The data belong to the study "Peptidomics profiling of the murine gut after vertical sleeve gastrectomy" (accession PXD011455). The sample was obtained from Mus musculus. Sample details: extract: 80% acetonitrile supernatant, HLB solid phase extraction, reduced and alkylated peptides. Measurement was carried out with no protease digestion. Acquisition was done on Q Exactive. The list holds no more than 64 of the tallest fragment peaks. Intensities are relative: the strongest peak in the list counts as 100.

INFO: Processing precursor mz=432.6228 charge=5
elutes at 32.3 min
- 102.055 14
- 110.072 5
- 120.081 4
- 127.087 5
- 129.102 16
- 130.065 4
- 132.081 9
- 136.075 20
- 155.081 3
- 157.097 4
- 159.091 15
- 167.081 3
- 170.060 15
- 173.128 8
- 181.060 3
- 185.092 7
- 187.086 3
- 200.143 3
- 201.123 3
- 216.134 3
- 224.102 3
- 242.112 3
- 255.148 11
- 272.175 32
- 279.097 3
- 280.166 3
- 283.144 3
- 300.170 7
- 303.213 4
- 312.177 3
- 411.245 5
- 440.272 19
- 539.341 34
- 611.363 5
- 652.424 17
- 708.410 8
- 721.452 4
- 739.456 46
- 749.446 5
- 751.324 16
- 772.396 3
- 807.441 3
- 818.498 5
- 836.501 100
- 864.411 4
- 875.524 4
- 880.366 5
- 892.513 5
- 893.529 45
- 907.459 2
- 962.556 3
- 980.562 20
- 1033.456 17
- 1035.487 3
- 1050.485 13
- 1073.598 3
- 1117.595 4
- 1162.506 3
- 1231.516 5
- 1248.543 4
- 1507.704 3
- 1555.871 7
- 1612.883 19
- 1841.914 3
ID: WISKQEYDESGPSIVHRK - confident, 99%
PTMs: none | Theoretical neutral mass: 2158.0807 Da | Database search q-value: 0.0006 | Measured neutral mass: 2158.078 Da
Assignments:
- 102.055 14 [E immonium]
- 110.072 5 [H immonium]
- 120.081 4 [unassigned]
- 127.087 5 [GP-28 internal]
- 129.102 16 [y1-18]
- 130.065 4 [unassigned]
- 132.081 9 [unassigned]
- 136.075 20 [Y immonium]
- 155.081 3 [GP internal]
- 157.097 4 [PS-28 internal]
- 159.091 15 [W immonium]
- 167.081 3 [PS-18 internal]
- 170.060 15 [unassigned]
- 173.128 8 [IS-28 internal]
- 181.060 3 [unassigned]
- 185.092 7 [PS internal]
- 187.086 3 [unassigned]
- 200.143 3 [unassigned]
- 201.123 3 [IS internal]
- 216.134 3 [SK internal]
- 224.102 3 [SGP-18 internal]
- 242.112 3 [SGP internal]
- 255.148 11 [unassigned]
- 272.175 32 [a2]
- 279.097 3 [YD internal]
- 280.166 3 [unassigned]
- 283.144 3 [unassigned]
- 300.170 7 [b2]
- 303.213 4 [y2]
- 312.177 3 [unassigned]
- 411.245 5 [unassigned]
- 440.272 19 [y3]
- 539.341 34 [y4]
- 611.363 5 [unassigned]
- 652.424 17 [y5]
- 708.410 8 [unassigned]
- 721.452 4 [y6-18]
- 739.456 46 [y6]
- 749.446 5 [unassigned]
- 751.324 16 [unassigned]
- 772.396 3 [b6]
- 807.441 3 [unassigned]
- 818.498 5 [y7-18]
- 836.501 100 [y7]
- 864.411 4 [unassigned]
- 875.524 4 [y8-18]
- 880.366 5 [unassigned]
- 892.513 5 [unassigned]
- 893.529 45 [y8]
- 907.459 2 [unassigned]
- 962.556 3 [y9-18]
- 980.562 20 [y9]
- 1033.456 17 [b8-17]
- 1035.487 3 [unassigned]
- 1050.485 13 [b8]
- 1073.598 3 [unassigned]
- 1117.595 4 [unassigned]
- 1162.506 3 [b9-17]
- 1231.516 5 [unassigned]
- 1248.543 4 [b10-18]
- 1507.704 3 [unassigned]
- 1555.871 7 [unassigned]
- 1612.883 19 [unassigned]
- 1841.914 3 [y16-18]